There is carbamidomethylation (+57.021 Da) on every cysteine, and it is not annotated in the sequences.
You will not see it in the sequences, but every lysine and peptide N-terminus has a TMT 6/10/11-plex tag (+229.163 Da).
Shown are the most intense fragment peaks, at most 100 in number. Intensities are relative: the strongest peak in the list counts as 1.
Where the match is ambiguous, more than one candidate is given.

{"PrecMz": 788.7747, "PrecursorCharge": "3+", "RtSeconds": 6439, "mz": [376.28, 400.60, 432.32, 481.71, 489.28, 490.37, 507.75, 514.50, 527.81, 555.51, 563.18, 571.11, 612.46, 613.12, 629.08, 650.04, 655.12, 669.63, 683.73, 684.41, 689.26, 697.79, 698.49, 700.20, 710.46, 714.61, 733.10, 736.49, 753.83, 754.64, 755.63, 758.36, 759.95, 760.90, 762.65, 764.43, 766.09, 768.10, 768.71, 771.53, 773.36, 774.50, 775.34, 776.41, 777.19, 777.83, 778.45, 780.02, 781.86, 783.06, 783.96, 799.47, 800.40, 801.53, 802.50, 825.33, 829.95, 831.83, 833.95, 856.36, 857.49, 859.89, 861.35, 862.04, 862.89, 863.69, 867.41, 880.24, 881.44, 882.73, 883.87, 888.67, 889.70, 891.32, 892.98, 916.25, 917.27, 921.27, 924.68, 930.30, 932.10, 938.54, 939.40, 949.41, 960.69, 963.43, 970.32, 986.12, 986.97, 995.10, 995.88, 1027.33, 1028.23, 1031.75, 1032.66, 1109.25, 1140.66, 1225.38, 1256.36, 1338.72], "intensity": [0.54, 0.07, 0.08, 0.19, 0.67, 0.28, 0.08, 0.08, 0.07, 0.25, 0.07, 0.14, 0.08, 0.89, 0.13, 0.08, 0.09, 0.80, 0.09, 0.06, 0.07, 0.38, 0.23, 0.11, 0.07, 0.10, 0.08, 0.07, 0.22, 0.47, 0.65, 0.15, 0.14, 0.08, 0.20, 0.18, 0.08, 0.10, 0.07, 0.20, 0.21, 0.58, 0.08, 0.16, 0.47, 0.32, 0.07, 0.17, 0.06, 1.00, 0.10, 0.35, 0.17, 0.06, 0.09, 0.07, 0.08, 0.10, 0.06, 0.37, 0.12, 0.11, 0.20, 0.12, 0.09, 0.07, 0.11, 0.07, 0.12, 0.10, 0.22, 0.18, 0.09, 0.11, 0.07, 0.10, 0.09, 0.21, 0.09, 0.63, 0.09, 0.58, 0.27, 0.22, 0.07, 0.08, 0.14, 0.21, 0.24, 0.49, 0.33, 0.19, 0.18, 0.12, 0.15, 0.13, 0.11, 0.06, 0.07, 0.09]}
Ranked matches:
1. GYIHYVFDLGNGPNVIK, 99%
Elemental formula: C106[13C]8H172N24[15N]2O28; Share of listed intensity explained: 46%; Cleavages seen: 12 of 16; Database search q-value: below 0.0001; Precursor neutral mass: 2363.302 Da
Marked peaks:
  376.28 y1+
  489.28 y2+
  799.47 y5+
  856.36 y6+
  514.50 y8++
  1140.66 y9+
  571.11 y9++
  563.18 b3+
  700.20 b4+
  481.71 b6++
  555.51 b7++
  613.12 b8++
  669.63 b9++
  697.79 b10++
  754.64 b11++
  831.83 b13++
  938.54 b15++
  995.10 b16++
  684.41 y4-H2O+
  774.50 b12-H2O++
  986.12 b16-H2O++
  783.06 p-H2O+++
  490.37 y2+ isotope
  800.40 y5+ isotope
  857.49 y6+ isotope

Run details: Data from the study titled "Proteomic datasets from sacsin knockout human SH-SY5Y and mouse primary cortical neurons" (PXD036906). Derived from Mus musculus. Enzymatic digestion was performed using trypsin. Ion dissociation was performed by CID. The fragment scans are low resolution (about ±0.5 m/z).